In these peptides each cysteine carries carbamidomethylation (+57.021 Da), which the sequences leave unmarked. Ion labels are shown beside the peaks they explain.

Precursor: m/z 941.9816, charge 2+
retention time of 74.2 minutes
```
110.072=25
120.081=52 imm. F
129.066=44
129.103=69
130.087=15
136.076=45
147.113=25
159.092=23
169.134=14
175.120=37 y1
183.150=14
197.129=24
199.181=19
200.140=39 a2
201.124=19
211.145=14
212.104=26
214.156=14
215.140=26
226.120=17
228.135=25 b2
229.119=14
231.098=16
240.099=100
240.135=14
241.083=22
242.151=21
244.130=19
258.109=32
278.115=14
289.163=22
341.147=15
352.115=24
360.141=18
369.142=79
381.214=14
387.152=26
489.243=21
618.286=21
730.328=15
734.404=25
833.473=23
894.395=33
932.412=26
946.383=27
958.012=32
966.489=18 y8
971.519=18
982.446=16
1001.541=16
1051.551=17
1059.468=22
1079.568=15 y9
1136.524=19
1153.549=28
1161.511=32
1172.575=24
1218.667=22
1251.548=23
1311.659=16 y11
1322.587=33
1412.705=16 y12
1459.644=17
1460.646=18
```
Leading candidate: NIDKTTMISVLEESFR
Match probability: 0.90
Modified residues: none | Monoisotopic mass: 1881.9506 Da | Mass error: -1.0 ppm | Cleavages seen: 6 of 15 | Observed mass: 1881.949 Da | Stretches of unproven order: N1-I2, D3-K4, T6-M7, S9-F15

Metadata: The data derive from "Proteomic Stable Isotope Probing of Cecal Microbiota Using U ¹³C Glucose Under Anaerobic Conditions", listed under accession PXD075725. The sample: organism: mouse cecal microbiota; treatment: 100% U-13C glucose labelling; medium: deoxygenated M9 medium with 0.3 g/L sodium thioglycolate; setting: anaerobic incubation. Proteolysis: trypsin. The fragmentation method was HCD, and the measurements were made on Orbitrap Fusion Lumos.